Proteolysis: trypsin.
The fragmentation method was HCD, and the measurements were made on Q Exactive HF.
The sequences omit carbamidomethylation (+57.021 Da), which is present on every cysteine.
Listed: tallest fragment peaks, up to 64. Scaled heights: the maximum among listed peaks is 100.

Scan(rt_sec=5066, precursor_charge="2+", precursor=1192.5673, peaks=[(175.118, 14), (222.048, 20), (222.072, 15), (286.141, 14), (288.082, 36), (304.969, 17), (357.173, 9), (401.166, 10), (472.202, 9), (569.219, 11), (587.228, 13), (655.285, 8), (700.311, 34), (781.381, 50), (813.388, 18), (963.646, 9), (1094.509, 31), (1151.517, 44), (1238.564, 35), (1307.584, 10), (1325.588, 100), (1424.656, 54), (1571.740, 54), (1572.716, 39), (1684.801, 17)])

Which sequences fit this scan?
DDGLADLLFVSSGPTN(deam)ASAFTER
Conf.: 0.98
Also possible: -

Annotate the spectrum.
[(175.12, "y1"), (286.14, "int(DGL)"), (288.08, "b3"), (357.17, "int(DGLA)"), (401.17, "b4"), (472.20, "b5"), (569.22, "b6-18"), (587.23, "b6"), (700.31, "b7"), (781.38, "y7"), (813.39, "b8"), (1094.51, "y10"), (1151.52, "y11"), (1238.56, "y12"), (1307.58, "y13-18"), (1325.59, "y13"), (1424.66, "y14"), (1571.74, "y15"), (1684.80, "y16")]

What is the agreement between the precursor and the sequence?
Calculated m/z: 1192.5663; error: +0.9 ppm.

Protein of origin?
Microtubule-associated protein 4 (Map4, P27546), residues 146 to 168.

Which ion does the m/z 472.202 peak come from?
m/z 472.202 is b5: the first 5 residues (DDGLA), charge 1+.